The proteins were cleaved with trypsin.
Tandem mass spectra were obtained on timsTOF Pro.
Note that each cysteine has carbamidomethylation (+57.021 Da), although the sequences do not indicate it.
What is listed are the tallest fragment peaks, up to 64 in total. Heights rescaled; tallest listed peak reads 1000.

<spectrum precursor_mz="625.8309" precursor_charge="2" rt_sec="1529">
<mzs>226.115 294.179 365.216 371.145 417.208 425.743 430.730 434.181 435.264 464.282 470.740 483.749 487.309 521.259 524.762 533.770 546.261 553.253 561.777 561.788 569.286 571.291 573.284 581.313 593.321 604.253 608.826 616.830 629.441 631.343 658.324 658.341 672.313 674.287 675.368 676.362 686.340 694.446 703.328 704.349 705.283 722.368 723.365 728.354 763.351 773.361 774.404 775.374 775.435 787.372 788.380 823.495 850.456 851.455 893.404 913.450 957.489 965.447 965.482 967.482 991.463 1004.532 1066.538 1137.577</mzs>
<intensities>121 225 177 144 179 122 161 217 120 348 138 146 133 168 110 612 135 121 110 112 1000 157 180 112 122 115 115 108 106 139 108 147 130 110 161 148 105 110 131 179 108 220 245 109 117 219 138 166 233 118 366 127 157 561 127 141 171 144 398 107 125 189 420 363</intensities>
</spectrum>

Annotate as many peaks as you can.
- y(2) +FK, 294.179
- y(3) +A, 365.216
- y(4) +V, 464.282
- y(5) +E, 593.321
- y(6) +E, 722.368
- y(7) +K, 850.456
- y(7)(2+), 425.743
- y(8) +D, 965.482
- y(9) +T, 1066.538
- y(9)(2+), 533.770
- y(10) +A, 1137.577
- y(10)(2+), 569.286
- b(6), 658.341
- b(7) +E, 787.372
- b(9) +VA, 957.489
- y(6)-H2O, 704.349
- y(9)-H2O(2+), 524.762
- b(9)-NH3(2+), 470.740
- p-H2O(2+), 616.830

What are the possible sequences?
- IATDKEEVAFK, probability 99%

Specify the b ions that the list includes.
b6, b7 and b9.